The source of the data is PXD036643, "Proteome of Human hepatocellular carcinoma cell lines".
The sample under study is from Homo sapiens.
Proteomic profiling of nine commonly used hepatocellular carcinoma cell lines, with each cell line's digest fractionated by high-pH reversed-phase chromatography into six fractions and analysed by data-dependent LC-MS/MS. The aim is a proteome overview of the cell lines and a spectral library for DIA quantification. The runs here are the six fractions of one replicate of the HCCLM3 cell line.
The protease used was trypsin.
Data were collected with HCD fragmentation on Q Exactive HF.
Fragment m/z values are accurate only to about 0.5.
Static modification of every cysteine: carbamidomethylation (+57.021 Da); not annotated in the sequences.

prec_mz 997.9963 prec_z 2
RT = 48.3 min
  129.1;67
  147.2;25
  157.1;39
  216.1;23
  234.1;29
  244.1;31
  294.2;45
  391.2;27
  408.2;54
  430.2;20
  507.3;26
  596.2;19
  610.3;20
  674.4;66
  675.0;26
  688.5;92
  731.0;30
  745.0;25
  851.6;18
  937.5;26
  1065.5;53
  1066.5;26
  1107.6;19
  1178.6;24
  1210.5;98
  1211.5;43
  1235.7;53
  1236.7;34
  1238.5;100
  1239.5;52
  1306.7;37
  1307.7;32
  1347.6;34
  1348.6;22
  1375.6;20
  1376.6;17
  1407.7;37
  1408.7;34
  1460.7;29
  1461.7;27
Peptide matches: not identified
Measured neutral mass: 1993.978 Da